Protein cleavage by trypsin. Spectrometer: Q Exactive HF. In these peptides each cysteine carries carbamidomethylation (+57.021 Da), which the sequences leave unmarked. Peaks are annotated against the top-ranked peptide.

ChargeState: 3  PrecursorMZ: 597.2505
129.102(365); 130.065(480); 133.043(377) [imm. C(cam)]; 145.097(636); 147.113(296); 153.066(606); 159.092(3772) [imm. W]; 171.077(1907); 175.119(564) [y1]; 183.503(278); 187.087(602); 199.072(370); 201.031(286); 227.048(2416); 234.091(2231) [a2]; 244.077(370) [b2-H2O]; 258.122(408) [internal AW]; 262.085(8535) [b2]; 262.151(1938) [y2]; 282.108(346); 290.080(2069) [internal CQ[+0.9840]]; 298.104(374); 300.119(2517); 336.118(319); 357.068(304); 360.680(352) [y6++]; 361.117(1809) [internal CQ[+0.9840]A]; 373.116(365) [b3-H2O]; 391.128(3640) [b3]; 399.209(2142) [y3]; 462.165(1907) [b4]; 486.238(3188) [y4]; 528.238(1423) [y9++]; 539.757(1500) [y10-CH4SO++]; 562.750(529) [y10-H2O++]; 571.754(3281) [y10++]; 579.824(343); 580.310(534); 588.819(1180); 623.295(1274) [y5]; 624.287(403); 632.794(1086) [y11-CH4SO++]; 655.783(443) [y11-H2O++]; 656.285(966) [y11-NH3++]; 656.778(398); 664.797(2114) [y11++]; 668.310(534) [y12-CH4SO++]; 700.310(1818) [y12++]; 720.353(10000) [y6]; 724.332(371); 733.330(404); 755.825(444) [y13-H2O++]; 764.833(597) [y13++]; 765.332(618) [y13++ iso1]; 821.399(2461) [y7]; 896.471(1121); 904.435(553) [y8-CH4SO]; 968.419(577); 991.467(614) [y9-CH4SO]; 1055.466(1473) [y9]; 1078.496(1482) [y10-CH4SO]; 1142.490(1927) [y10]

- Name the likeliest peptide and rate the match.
  TCQ[+0.9840]AWSSM[+15.9949]TPHSHSR [firm]

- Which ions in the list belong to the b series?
  b2, b3 and b4.

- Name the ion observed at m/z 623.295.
  Peak m/z 623.295 -> y5: the last 5 residues (HSHSR), charge 1+.

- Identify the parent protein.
  Apolipoprotein(a) (LPA, P08519), residues 162 to 176.

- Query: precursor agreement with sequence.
  Since the calculated m/z is 597.2509, the error works out to -0.6 ppm.